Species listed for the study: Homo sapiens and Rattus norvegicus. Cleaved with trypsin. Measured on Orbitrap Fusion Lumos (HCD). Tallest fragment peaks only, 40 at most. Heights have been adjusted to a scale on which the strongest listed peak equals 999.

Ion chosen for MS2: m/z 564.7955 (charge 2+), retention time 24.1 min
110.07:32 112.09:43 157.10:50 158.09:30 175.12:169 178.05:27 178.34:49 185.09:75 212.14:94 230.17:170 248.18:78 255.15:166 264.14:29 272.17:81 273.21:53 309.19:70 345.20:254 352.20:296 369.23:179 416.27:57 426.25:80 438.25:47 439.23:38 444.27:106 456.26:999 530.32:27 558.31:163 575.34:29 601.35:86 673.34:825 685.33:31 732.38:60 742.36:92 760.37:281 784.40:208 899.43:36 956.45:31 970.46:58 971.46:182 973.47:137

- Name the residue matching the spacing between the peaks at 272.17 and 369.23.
  It works out to 97.06, which fits proline (P) (residue mass 97.05).

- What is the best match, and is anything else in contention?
  [TMT6plex]-DVNDSPPR
Match confidence: firm, 99%
Runners-up: -

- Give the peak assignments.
  immonium R-17 112.09
int. SP-28 157.10
y1-17 158.09
y1 175.12
int. SP 185.09
cleaved tag 230.17
y2-17 255.15
y2 272.17
b1 345.20
y3-17 352.20
y3 369.23
a2 416.27
y4-18 438.25
y4-17 439.23
b2 444.27
y4 456.26
a3 530.32
b3 558.31
b4 673.34
y6 685.33
a5 732.38
b5-18 742.36
b5 760.37
y7 784.40

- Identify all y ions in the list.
  y1, y2, y3, y4, y6 and y7.

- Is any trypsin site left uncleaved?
  No missed sites.